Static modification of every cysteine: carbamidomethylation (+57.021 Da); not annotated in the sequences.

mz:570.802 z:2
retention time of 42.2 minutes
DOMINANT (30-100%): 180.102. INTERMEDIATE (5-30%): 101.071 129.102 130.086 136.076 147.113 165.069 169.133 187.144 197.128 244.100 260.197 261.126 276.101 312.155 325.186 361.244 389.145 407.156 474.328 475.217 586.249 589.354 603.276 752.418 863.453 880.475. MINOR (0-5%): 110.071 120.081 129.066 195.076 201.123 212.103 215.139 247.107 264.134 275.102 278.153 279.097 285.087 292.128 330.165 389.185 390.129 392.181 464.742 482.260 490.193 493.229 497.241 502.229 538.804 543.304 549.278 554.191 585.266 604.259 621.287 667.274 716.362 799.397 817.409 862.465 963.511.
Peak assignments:
y_1 +K: 147.11
y_2 +I: 260.20
y_3 +T: 361.24
y_4 +I: 474.33
y_5 +D: 589.35
y_6 +Y: 752.42
y_7 +Q: 880.48
b_2 +LM(+15.99): 261.13
b_3 +Q: 389.19
b_5 +YD: 667.27
y_1-H2O: 129.10
y_1-NH3: 130.09
y_7-H2O: 862.47
y_7-NH3: 863.45
y_8-CH4SO: 963.51
b_2-CH4SO: 197.13
b_3-CH4SO: 325.19
b_5-CH4SO: 603.28
b_6-CH4SO: 716.36
b_7-CH4SO: 817.41
precursor-CH4SO++: 538.80
internal-DIT-H2O: 312.16
internal-DIT: 330.17
internal-YDI: 392.18
internal-QYD: 407.16
internal-YDIT: 493.23
internal-M(+15.99)QYD: 554.19
Q immonium: 101.07
Y immonium: 136.08
Peptide call: LM(+15.99)QYDITIK
Est. probability: 99%
Mods: oxidation on M2 | Chemical formula: C51H85N11O16S | Calculated monoisotopic mass: 1139.5896 Da | Intensity explained: 50% | Cleavages seen: 7 of 8 | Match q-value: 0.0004 | Source protein: Inter-alpha-trypsin inhibitor heavy chain H1 (Itih1, Q61702) | Residues: 169-177 | Protein's organism: Mus musculus | Neutral mass: 1139.589 Da

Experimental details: Sample from Mus musculus. Experimental condition: strain: CD1; material: plasma; extract: heparin-bound fraction; health: normal pancreas. Proteins were proteolysed with trypsin. Spectra from Q Exactive.